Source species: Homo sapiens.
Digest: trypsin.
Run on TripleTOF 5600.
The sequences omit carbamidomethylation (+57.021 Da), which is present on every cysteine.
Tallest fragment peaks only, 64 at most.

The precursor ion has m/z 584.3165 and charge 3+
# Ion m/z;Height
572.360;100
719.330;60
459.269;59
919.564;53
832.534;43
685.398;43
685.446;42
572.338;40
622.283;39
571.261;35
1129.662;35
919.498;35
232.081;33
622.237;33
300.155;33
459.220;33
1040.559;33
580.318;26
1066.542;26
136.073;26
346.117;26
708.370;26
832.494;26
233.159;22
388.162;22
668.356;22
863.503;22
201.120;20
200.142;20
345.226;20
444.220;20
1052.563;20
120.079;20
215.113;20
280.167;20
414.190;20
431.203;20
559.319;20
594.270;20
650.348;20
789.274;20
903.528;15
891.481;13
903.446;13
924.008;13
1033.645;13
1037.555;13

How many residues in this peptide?
It contains 15 residues.

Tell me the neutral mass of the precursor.
Mass (neutral) 1749.928 Da, computed as (m/z − 1.00728) × 3.

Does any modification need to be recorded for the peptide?
Modifications to report: none.

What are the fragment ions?
120.079: Imm-F
136.073: Imm-Y
215.113: y2-NH3
345.226: y3
346.117: b3
459.269: y4
572.360: y5
685.446: y6
719.330: b6
832.494: y7
1129.662: y10

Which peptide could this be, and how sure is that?
#1 ACNIYPLSFLLNLGR - 99%

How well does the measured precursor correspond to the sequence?
Taking 584.3151 as the calculated m/z, the error equals +2.3 ppm.

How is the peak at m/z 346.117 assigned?
Peak at m/z 346.117, assigned b3: the first 3 residues (ACN), charge 1+.

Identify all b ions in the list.
b3 and b6.